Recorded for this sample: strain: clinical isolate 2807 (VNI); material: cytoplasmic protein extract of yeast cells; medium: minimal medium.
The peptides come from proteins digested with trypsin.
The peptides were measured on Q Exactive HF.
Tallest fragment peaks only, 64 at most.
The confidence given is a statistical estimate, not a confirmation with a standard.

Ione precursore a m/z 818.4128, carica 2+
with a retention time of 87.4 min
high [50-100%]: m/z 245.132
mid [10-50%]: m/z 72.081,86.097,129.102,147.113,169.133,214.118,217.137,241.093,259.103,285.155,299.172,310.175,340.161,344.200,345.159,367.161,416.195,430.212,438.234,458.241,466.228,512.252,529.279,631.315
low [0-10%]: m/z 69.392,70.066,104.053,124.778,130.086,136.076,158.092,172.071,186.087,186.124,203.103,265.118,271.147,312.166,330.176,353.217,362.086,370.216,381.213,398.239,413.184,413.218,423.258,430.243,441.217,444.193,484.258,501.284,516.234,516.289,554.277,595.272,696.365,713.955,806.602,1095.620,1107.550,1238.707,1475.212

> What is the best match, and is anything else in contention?
LMVNAPEGQSWIYK
Match confidence: 99%
Next best: n/a

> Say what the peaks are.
{"y1+": 147.113, "y2+": 310.175, "y3+": 423.258, "y5+": 696.365, "y9+": 1107.550, "y9++": 554.277, "b2+": 245.132, "b3+": 344.200, "b4+": 458.241, "b5+": 529.279, "y1-H2O+": 129.102, "y1-NH3+": 130.086, "b4-NH3+": 441.217, "b5-NH3+": 512.252, "a2+": 217.137, "a5+": 501.284, "int NA-CO": 158.092, "int NA": 186.087, "int VN-CO": 186.124, "int VN": 214.118, "int VNA": 285.155, "int MVN": 345.159, "int MVNA": 416.195, "imm P": 70.066, "imm V": 72.081, "imm L/I": 86.097, "imm M": 104.053, "imm Y": 136.076}

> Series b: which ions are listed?
b2, b3, b4 and b5.

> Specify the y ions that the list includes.
y1, y2, y3, y5 and y9.

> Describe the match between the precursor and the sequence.
Calc. m/z 818.4136, error -1.0 ppm.